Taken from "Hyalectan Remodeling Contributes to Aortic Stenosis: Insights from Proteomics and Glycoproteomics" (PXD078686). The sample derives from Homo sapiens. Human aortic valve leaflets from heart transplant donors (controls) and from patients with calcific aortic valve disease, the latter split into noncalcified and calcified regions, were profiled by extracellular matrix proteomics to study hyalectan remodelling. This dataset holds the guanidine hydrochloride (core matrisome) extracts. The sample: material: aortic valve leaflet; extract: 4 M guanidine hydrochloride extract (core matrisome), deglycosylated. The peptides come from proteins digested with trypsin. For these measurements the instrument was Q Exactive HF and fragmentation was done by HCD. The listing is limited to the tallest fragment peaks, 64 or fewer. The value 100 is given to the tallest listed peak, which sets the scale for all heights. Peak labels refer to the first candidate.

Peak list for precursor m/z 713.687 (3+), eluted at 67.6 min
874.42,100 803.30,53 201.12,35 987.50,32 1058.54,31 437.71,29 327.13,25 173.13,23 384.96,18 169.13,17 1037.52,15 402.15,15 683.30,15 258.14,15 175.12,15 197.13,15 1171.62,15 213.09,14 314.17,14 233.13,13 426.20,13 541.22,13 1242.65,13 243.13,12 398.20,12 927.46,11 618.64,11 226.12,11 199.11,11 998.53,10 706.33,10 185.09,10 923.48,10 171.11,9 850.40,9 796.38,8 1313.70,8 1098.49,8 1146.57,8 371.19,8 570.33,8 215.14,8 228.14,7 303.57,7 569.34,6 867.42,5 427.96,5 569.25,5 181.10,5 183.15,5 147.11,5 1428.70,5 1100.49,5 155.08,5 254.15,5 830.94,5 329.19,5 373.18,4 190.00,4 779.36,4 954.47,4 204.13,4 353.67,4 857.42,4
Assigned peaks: y(1) +R (175.12); y(6) (706.33); y(6)(2+) (353.67); y(8) +PA (874.42); y(8)(2+) (437.71); y(9) +L (987.50); y(10) +A (1058.54); y(11) +L (1171.62); y(12) +A (1242.65); y(13) +A (1313.70); y(18)(2+) (927.46); y(18)(3+) (618.64); b(19)(2+) (954.47); a(3) (258.14); internal PDN (327.13); internal DAAL (371.19); internal PDNV (426.20); internal PDNVD (541.22)
Proposed sequence: DGIPDNVDAALALPAHSYSGR
Posterior probability: 99%
Also possible: none
Modified residues: none
Formula: C92H143N27O32
Bonds covered: 10 of 20
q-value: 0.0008
Source protein: Vitronectin (VTN, P04004)
Species: Homo sapiens
Measured neutral mass: 2138.039 Da
Cleavage: one end was not made by the enzyme
Order not shown by the fragments: D1-I3, P4-D8, P14-A15, H16-S19